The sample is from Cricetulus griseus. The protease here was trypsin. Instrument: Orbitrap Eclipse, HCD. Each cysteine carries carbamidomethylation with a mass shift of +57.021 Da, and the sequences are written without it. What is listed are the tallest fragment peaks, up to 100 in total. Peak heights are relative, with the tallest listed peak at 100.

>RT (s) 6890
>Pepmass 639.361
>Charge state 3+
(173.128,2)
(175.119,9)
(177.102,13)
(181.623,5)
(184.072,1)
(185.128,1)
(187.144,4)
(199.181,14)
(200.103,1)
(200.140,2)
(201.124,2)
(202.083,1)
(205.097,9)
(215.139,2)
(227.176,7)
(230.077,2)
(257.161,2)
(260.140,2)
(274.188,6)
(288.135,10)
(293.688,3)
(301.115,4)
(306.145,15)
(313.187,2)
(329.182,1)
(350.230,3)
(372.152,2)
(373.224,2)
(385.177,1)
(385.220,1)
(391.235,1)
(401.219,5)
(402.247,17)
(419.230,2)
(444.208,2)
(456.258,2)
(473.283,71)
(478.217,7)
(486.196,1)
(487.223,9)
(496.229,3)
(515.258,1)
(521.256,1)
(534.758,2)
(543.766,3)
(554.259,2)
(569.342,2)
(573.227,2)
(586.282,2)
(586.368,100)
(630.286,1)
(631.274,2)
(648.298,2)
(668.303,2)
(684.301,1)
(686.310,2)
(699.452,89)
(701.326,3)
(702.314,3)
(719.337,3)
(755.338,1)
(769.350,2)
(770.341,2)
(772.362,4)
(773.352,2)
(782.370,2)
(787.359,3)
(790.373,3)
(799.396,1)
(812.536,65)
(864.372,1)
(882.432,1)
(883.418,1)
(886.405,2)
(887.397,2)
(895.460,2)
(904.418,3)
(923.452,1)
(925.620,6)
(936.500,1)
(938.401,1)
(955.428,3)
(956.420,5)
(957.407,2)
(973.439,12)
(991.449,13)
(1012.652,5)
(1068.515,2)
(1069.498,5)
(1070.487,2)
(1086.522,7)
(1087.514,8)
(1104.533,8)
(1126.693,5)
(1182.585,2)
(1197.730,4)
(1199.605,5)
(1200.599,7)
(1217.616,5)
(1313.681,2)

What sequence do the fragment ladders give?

The precursor's neutral mass is 1915.061 Da, given m/z 639.361 and charge 3+.

With water plus a proton (19.018) as the starting point, the y ladder from the C-terminus reads:
y1 175.119: +156.101 = R
y2 274.188: +99.069 = V
y3 402.247: +128.059 = Q
y4 473.283: +71.036 = A
y5 586.368: +113.085 = L/I
y6 699.452: +113.084 = L/I
y7 812.536: +113.084 = L/I
y8 925.620: +113.084 = L/I
y9 1012.652: +87.032 = S
y10 1126.693: +114.041 = N
y11 1197.730: +71.037 = A
Gap from the last y ion to MH+: 718.34 = an unread stretch

In the b series, reading runs from the N-terminus and begins at a proton (1.007):
b2 205.097: +204.090 = tentatively F + G, order unknown
b3 306.145: +101.048 = T
b4 419.230: +113.085 = L/I
b6 648.298: +229.068 = tentatively D + N, order unknown
b7 719.337: +71.039 = A
b8 790.373: +71.036 = A
b9 904.418: +114.045 = N
b10 991.449: +87.031 = S
b11 1104.533: +113.084 = L/I
b12 1217.616: +113.083 = L/I

So far the sequence reads (204.090 Da)TL(229.068 Da)AANSLLLLAQVR, with masses in place of the unread parts. Read L as L or I.

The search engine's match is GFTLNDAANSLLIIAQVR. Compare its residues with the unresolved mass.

GF accounts for the 204.090 gap (calc. 204.090).
ND accounts for the 229.068 gap (calc. 229.070).
Total: 1915.053 Da calculated, 1915.061 Da from the precursor.

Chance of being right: 99%
Peak identities: [(173.128, "internal-SL-CO"), (175.119, "y1"), (177.102, "a2"), (184.072, "internal-NS-H2O"), (185.128, "internal-IA"), (187.144, "internal-TL-CO"), (199.181, "internal-LL-CO"), (200.103, "internal-AQ"), (201.124, "internal-SL"), (202.083, "internal-NS"), (205.097, "b2"), (215.139, "internal-TL"), (227.176, "internal-LL"), (230.077, "internal-ND"), (257.161, "y2-NH3"), (274.188, "y2"), (288.135, "b3-H2O"), (293.688, "y5(2+)"), (301.115, "internal-NDA"), (306.145, "b3"), (313.187, "internal-IAQ"), (329.182, "internal-TLN"), (350.230, "y6(2+)"), (372.152, "internal-NDAA"), (385.220, "y3-NH3"), (391.235, "a4"), (401.219, "b4-H2O"), (402.247, "y3"), (419.230, "b4"), (444.208, "internal-TLND"), (456.258, "y4-NH3"), (473.283, "y4"), (515.258, "b5-H2O"), (569.342, "y5-NH3"), (586.368, "y5"), (630.286, "b6-H2O"), (631.274, "b6-NH3"), (648.298, "b6"), (699.452, "y6"), (701.326, "b7-H2O"), (702.314, "b7-NH3"), (719.337, "b7"), (772.362, "b8-H2O"), (773.352, "b8-NH3"), (790.373, "b8"), (812.536, "y7"), (886.405, "b9-H2O"), (887.397, "b9-NH3"), (904.418, "b9"), (925.620, "y8"), (973.439, "b10-H2O"), (991.449, "b10"), (1012.652, "y9"), (1086.522, "b11-H2O"), (1087.514, "b11-NH3"), (1104.533, "b11"), (1126.693, "y10"), (1197.730, "y11"), (1199.605, "b12-H2O"), (1200.599, "b12-NH3"), (1217.616, "b12"), (1313.681, "b13-NH3")]